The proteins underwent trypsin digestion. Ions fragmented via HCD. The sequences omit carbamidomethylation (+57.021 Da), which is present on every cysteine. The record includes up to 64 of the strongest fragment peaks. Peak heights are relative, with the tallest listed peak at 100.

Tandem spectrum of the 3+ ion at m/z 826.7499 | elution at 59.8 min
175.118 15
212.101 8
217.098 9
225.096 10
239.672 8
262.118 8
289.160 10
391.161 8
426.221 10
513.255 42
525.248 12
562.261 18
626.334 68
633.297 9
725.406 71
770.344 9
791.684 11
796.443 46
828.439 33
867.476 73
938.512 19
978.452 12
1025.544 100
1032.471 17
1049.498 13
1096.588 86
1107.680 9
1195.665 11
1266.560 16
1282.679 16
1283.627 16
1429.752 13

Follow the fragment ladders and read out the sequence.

The neutral mass calculated from the precursor m/z 826.7499 and charge 3+ is 2477.228 Da.

y ladder (C-terminus first), start = water + proton (19.018):
y1 175.118: +156.100 = R
y2 289.160: +114.042 = N
y3 426.221: +137.061 = H
y4 513.255: +87.034 = S
y5 626.334: +113.079 = L/I
y6 725.406: +99.072 = V
y7 796.443: +71.037 = A
y8 867.476: +71.033 = A
y9 938.512: +71.036 = A
y10 1025.544: +87.032 = S
y11 1096.588: +71.044 = A
y12 1195.665: +99.077 = V
y13 1282.679: +87.014 = S
y14 1429.752: +147.073 = F
Intact peptide (MH+) less the final y ion: 1048.48 = a gap, left open

Beginning at a proton (1.007), read the b ions from the N-terminus:
b(n) 562.261: +561.254 = a gap, left open
b(n) 978.452: +416.191 = a gap, left open
b(n) 1049.498: +71.046 = A

Combined: <561.254><416.191>AFSVASAAAVLSHNR. These steps give only the mass of each gap. L = Leu or Ile.

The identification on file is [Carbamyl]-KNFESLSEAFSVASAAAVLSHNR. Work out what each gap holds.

The gap of 561.254 is [Carbamyl]-KNFE, calculated 561.255.
The gap of 416.191 is SLSE, calculated 416.191.
Whole peptide: calculated 2477.230 Da, measured 2477.228.

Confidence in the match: secure
Fragment ions:
175.118,y1
225.096,internal SH
262.118,internal NF
289.160,y2
391.161,internal NFE
426.221,y3
513.255,y4
525.248,b9²⁺
562.261,b4
626.334,y5
633.297,b11-H2O²⁺
725.406,y6
796.443,y7
867.476,y8
938.512,y9
978.452,b8
1025.544,y10
1032.471,b9-NH3
1049.498,b9
1096.588,y11
1195.665,y12
1266.560,b11-NH3
1282.679,y13
1429.752,y14